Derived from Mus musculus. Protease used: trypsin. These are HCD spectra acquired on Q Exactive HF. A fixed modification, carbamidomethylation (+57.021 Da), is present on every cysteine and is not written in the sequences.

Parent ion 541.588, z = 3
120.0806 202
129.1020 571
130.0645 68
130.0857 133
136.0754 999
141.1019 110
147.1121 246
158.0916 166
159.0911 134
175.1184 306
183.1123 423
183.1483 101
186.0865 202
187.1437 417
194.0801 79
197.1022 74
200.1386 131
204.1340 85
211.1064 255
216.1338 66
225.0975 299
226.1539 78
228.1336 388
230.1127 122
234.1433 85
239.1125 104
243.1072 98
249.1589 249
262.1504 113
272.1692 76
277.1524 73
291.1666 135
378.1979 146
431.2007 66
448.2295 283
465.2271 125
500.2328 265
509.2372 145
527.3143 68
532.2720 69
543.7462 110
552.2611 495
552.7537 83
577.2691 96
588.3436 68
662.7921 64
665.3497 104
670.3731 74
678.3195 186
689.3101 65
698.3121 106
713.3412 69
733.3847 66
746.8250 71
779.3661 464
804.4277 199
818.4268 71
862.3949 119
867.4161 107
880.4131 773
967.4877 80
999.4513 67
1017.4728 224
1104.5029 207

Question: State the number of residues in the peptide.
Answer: 14 amino acid residues.

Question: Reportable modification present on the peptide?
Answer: No reportable modification.

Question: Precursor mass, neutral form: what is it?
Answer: Subtract 1.00728 from the m/z and multiply the result by 3: 1621.742 Da.

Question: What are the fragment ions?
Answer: 136.0754 is immonium Y | 158.0916 is y1-NH3 | 159.0911 is immonium W | 175.1184 is y1 | 186.0865 is internal NA | 197.1022 is internal SH-CO | 200.1386 is a2 | 211.1064 is b2-NH3 | 225.0975 is internal SH | 228.1336 is b2 | 239.1125 is internal HT | 243.1072 is internal NAG | 262.1504 is y2 | 431.2007 is y3-NH3 | 448.2295 is y3 | 500.2328 is y8-H2O 2+ | 509.2372 is y8 2+ | 543.7462 is y9-H2O 2+ | 552.7537 is y9 2+ | 577.2691 is y4 | 662.7921 is y11 2+ | 678.3195 is y5 | 689.3101 is y12-H2O 2+ | 698.3121 is y12 2+ | 746.8250 is y13-NH3 2+ | 779.3661 is y6 | 862.3949 is y7-H2O | 880.4131 is y7 | 1017.4728 is y8 | 1104.5029 is y9

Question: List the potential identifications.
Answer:
1. LNAGYSHTTTEWSR (near certain)

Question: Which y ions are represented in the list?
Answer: y1, y2, y3, y4, y5, y6, y7, y8, y9, y11 and y12.

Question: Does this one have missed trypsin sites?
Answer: Zero missed sites.

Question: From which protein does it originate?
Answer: WD repeat and HMG-box DNA-binding protein 1 (Wdhd1, P59328), residues 833 to 846.